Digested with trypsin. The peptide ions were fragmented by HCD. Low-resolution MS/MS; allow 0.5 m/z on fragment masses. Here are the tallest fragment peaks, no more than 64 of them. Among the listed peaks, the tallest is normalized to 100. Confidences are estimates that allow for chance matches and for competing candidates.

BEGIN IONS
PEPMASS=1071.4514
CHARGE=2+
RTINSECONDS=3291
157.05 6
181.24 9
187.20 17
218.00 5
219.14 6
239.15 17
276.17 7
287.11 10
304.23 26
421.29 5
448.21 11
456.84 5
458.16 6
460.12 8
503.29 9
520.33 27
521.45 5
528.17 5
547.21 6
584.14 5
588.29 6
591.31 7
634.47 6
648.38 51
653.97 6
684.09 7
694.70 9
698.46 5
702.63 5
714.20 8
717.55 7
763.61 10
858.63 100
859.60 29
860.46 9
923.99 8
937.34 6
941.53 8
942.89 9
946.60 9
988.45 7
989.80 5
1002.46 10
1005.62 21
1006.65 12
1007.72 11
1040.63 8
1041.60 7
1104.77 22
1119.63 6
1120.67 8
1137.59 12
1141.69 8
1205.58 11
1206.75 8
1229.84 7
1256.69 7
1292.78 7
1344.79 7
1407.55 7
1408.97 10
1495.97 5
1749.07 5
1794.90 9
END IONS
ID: DVDC[+57.0215]GSTDSTVM[+15.9949]PLGATDER (confidence 0.99)
Formula: C83H136N24O38S2; Theoretical neutral mass: 2140.8889 Da; Mass error: -0.3 ppm; Intensity explained: 56%; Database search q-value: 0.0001; Protein: DNA-directed RNA polymerase subunit beta' (rpoC, Q9RVW0); Protein positions: 1127-1146; Protein's organism: Deinococcus radiodurans; Neutral mass: 2140.888 Da; Order not shown by the fragments: D1-G5, T7-D8, P13-L14, T17-D18, E19-R20
Matched peaks: a2 (187.20), y2 (304.23), y4-NH3 (503.29), y4 (520.33), y4 iso1 (521.45), b5 (547.21), y5 (591.31), b6 (634.47), y6 (648.38), y8 (858.63), y8 iso1 (859.60), b9 (937.34), y9-NH3 (988.45), y9 (1005.62), y9 iso1 (1006.65), y10 (1104.77), b11-H2O (1119.63), b11 (1137.59), y11 (1205.58), y11 iso1 (1206.75), y12 (1292.78), y17-H2O (1794.90)